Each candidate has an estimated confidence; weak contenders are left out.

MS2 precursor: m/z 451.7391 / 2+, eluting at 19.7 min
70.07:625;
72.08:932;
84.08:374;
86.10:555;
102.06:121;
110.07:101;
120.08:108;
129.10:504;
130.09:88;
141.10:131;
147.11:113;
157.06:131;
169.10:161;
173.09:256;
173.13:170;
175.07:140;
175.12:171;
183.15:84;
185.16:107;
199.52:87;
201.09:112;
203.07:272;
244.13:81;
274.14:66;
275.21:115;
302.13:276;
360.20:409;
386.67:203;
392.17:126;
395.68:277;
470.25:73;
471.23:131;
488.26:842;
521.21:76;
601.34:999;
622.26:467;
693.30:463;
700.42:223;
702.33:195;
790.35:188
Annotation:
y1 +R	175.12
y3 +GQ	360.20
y4 +Q	488.26
y5 +I	601.34
y6 +V	700.42
b2 +SD	203.07
b3 +V	302.13
y4-H2O	470.25
y4-NH3	471.23
a2	175.07
a3	274.14
imm(V)	72.08
imm(L/I)	86.10
Shortlist:
#1 SDVIQGQR | confident
Precursor mass error: +2.1 ppm
Matched intensity: 48%
Backbone bonds with an ion: 5 of 7
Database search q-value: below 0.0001
Protein match: Adenine phosphoribosyltransferase (apt, A0A0B7GVQ0)
Measured neutral mass: 901.464 Da
Likely co-fragmented peptide: LPATEGC(cam)R (2+), giving y3 392.17, y4 521.21, y5 622.26, y6 693.30, y7 790.35

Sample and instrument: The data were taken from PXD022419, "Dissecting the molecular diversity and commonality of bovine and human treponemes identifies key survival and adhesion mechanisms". Conditions of this sample: organism: Treponema phagedenis; material: cell pellet. The enzyme used for digestion was trypsin. MS/MS acquired on Q Exactive.